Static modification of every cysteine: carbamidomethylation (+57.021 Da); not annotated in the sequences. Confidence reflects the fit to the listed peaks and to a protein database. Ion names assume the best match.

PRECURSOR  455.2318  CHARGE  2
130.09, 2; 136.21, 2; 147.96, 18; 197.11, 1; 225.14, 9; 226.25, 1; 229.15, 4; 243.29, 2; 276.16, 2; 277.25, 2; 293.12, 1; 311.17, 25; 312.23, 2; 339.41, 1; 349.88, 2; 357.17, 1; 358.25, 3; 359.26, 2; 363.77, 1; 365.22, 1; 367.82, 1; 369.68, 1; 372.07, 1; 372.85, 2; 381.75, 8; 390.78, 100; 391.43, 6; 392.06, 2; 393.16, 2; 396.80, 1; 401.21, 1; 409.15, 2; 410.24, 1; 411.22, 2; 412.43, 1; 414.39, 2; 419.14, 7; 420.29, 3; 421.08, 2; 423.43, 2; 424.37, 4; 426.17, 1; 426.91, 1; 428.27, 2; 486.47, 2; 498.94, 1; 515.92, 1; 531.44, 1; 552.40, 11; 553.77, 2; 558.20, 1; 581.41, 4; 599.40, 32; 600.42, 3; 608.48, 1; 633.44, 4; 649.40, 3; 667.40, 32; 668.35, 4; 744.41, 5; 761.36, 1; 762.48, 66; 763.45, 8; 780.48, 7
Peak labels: 147.96 is y1, 358.25 is b3, 390.78 is y6^2+, 424.37 is y3, 486.47 is b4, 552.40 is y4, 649.40 is b5, 744.41 is b6-18, 762.48 is b6, 780.48 is y6
Putative IDs:
1. EDIKYLE	45%
2. EDIKLYE	20%
3. EIDKYLE	10%
4. DLKELYE	10%
Measured neutral mass: 908.449 Da

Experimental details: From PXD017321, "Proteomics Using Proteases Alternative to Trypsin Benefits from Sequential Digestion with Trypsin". Origin (species): Schizosaccharomyces pombe OY26. Conditions of this sample: strain: oy26; material: whole cell lysate; extract: in-gel digest with GluC. Proteins were subjected to digestion with Glu-C. Run on LTQ Orbitrap Elite, fragmented with CID. Fragments were measured at unit resolution, so match them within 0.5 m/z.